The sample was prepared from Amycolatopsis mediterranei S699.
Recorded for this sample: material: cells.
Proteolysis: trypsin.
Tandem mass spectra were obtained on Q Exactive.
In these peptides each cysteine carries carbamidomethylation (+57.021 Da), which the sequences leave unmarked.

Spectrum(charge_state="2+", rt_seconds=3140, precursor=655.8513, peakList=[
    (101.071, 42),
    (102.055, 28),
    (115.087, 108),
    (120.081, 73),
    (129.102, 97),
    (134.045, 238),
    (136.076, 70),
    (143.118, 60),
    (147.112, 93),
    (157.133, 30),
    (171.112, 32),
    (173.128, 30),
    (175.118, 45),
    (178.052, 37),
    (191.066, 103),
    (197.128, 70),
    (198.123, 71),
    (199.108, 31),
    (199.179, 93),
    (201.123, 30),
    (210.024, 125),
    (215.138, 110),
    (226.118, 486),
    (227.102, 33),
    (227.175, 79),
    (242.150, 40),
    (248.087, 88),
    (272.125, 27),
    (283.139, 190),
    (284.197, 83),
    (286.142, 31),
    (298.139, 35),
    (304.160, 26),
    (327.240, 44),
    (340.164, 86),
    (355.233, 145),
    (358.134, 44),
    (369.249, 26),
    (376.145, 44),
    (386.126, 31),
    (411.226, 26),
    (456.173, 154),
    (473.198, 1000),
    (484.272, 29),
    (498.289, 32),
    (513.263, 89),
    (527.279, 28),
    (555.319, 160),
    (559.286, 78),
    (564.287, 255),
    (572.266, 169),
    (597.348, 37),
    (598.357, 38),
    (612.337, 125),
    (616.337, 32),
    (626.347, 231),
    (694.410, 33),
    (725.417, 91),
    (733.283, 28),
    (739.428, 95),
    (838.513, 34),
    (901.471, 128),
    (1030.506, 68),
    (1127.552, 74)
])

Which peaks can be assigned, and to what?
y1+ +D: 134.045
y2+ +G: 191.066
y3+ +G: 248.087
y4+ +Q: 376.145
y5+ +P: 473.198
y6+ +V: 572.266
b2+ +LL: 227.175
b3+ +G: 284.197
b4+ +A: 355.233
b8+: 739.428
y4-H2O+: 358.134
y5-NH3+: 456.173
a2+: 199.179
a4+: 327.240
int LGA: 242.150
int DGV: 272.125
int PQG: 283.139
int IDG: 286.142
int PQGG: 340.164
Imm-Q: 101.071

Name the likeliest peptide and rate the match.
LLGAIDGVVPQGGD
Conf.: 99%